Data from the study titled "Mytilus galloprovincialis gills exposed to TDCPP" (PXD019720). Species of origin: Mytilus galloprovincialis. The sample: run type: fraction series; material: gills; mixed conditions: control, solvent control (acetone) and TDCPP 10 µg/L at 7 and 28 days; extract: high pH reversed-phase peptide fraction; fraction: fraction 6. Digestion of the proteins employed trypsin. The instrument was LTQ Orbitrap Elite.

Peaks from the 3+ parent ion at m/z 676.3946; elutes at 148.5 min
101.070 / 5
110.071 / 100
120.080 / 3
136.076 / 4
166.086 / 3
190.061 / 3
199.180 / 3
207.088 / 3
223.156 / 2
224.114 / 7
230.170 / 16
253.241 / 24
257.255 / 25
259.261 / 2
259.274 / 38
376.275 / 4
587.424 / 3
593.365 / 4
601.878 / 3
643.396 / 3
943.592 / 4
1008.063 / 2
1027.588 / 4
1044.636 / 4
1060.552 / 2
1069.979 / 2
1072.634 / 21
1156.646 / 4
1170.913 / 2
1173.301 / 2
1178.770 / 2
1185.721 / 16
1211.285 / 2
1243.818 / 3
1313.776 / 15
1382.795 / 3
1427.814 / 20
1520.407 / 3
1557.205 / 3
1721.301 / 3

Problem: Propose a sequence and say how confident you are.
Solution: [TMT6plex]-K[TMT6plex]NIEELQNHILAF
Reliability: 99%

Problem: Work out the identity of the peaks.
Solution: y1+ 166.086, b1+ 587.424, b4+ 943.592, b5+ 1072.634, b6+ 1185.721, b6++ 593.365, b7+ 1313.776, b8+ 1427.814, a5+ 1044.636, immonium Q 101.070, immonium H 110.071, immonium F 120.080, tag ion 230.170

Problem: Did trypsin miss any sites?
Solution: Number missed: 1, directly after K1.

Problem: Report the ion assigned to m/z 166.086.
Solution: m/z 166.086 is identified as y1+, representing the last residue (F), charge 1+.

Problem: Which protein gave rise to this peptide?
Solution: C-type lectin domain-containing protein (MGAL_10B070121, A0A8B6HL76), residues 16 to 28; number of other genes with the same peptide: 1.